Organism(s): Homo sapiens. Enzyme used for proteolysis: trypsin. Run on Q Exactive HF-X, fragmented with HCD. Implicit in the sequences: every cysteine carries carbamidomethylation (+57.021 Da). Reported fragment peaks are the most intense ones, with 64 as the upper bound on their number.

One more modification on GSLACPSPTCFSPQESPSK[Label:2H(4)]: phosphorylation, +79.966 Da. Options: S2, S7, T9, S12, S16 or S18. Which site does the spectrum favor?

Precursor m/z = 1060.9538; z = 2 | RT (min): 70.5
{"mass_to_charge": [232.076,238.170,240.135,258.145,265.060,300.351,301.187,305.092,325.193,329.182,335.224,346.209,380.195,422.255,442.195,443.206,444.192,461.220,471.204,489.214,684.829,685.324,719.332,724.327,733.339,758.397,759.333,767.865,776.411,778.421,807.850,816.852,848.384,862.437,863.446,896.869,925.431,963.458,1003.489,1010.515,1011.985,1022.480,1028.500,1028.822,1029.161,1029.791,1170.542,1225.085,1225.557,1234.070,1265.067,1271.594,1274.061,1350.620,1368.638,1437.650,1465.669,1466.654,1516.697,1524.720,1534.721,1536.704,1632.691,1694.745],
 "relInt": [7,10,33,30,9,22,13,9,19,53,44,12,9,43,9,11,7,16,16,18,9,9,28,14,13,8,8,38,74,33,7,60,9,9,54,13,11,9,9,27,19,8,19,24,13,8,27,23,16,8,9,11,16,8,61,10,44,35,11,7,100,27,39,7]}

Modification at S7 explains y12^2 at 684.829, y11 at 1271.594 and y12 at 1368.638; modification at T9 does not. Checked against b4 at 329.182, y14^2 at 816.852 and y14 at 1632.691: S7 fits, no fit for S2. The observation of y8 at 863.446, y9 at 1010.515 and y12 at 1368.638 is consistent with S7 and inconsistent with S12. Answer: S7 (GSLACPS[Phospho]PTCFSPQESPSK[Label:2H(4)]).

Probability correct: 0.99
Matched peaks:
232.076: internal-AC
238.170: y2
240.135: b3-H2O
258.145: b3
265.060: internal-PS[Phospho]
301.187: a4
329.182: b4
335.224: y3
422.255: y4
442.195: internal-SPQE
461.220: a5
471.204: b5-H2O
489.214: b5
684.829: y12^2
719.332: y13-H3PO4^2
758.397: y7-H2O
767.865: y14-H3PO4^2
776.411: y7
807.850: y14-H2O^2
816.852: y14^2
863.446: y8
896.869: y15^2
1010.515: y9
1170.542: y10
1271.594: y11
1350.620: y12-H2O
1368.638: y12
1437.650: y13-H3PO4
1534.721: y14-H3PO4
1632.691: y14
1694.745: y15-H3PO4